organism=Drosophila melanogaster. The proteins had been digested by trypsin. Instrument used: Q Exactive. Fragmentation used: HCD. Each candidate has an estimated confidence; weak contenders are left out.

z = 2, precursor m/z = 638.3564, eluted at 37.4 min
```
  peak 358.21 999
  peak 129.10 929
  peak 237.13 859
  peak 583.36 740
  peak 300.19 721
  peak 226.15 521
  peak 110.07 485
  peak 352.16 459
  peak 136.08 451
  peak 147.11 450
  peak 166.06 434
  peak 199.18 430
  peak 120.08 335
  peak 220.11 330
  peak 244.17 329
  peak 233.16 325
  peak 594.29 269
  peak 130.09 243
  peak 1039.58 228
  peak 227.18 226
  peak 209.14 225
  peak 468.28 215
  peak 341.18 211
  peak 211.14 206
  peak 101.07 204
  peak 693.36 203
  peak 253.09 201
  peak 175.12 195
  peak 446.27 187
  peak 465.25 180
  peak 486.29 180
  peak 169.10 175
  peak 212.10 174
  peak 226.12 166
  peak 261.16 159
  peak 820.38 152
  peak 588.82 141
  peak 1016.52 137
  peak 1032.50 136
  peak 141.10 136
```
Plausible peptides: {"VHDLLDPKPNK": "99%"}
PTMs: none
Chemical formula: C57H94N16O17
Precursor error: -0.0 ppm
Matched intensity: 60%
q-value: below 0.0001
Precursor neutral mass: 1274.698 Da
Order not shown by the fragments: L5-D6, P7-K8
Fragment annotation:
mz,ion
110.07,imm H
129.10,y1-H2O
130.09,y1-NH3
147.11,y1
199.18,LL-CO internal
209.14,a2
212.10,PN internal
226.15,PK internal
227.18,LL internal
237.13,b2
253.09,HD internal
261.16,y2
341.18,y3-NH3
352.16,b3
358.21,y3
465.25,b4
583.36,y5
588.82,y10++
693.36,b6
1039.58,y9